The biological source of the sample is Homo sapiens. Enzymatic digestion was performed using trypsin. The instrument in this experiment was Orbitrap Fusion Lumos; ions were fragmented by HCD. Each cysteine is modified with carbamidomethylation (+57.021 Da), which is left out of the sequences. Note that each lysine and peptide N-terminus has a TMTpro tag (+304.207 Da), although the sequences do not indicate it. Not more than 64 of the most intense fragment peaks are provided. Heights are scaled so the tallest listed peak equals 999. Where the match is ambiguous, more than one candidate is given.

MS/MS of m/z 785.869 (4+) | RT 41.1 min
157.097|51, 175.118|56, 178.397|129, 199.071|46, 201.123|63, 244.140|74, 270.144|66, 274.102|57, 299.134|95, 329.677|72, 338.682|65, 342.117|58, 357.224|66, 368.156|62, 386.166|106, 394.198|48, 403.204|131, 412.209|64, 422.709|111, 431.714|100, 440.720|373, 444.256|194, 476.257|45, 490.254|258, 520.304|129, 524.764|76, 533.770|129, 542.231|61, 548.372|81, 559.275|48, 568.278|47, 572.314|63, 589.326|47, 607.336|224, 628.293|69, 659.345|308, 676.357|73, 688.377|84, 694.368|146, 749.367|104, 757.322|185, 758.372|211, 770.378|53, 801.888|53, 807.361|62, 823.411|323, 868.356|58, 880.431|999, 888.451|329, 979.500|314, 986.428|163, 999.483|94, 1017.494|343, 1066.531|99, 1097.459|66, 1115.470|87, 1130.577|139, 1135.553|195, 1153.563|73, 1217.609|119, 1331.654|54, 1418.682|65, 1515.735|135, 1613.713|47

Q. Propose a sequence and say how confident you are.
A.
- SQSSEGVSSLSSSPSNSLETQSQSLS(+79.97)R (0.99)

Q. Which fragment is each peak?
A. 880.431 -> b6; 1017.494 -> y9-H3PO4; 888.451 -> y8-H3PO4; 823.411 -> b5; 979.500 -> b7; 659.345 -> y6-H3PO4; 607.336 -> b3; 758.372 -> y14-H3PO4^2; 1135.553 -> b9-H2O; 444.256 -> y4-H3PO4; 757.322 -> y6; 986.428 -> y8; 694.368 -> b4; 1130.577 -> y10-H3PO4; 1515.735 -> y14-H3PO4; 520.304 -> b2; 1217.609 -> y11-H3PO4; 386.166 -> int(SPSN); 1066.531 -> b8; 299.134 -> int(PSN); 1115.470 -> y9; 244.140 -> y2-H3PO4; 1153.563 -> b9; 676.357 -> b4-H2O; 628.293 -> int(PSNSLE); 357.224 -> y3-H3PO4; 1097.459 -> y9-H2O; 1418.682 -> y13-H3PO4; 201.123 -> int(SL); 572.314 -> y5-H3PO4; 807.361 -> y14^2; 542.231 -> y4; 868.356 -> y7-NH3; 342.117 -> y2; 274.102 -> int(SEG); 175.118 -> y1; 1331.654 -> y12-H3PO4; 801.888 -> y15-H3PO4^2; 157.097 -> int(GV); 589.326 -> b3-H2O; 1613.713 -> y14

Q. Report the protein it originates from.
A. Ubiquitin conjugation factor E4 B (UBE4B, O95155), residues 76 to 102.

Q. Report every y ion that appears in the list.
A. y1, y2, y4, y6, y8, y9 and y14.

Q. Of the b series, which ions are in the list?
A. b2, b3, b4, b5, b6, b7, b8 and b9.

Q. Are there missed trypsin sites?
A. The peptide contains none.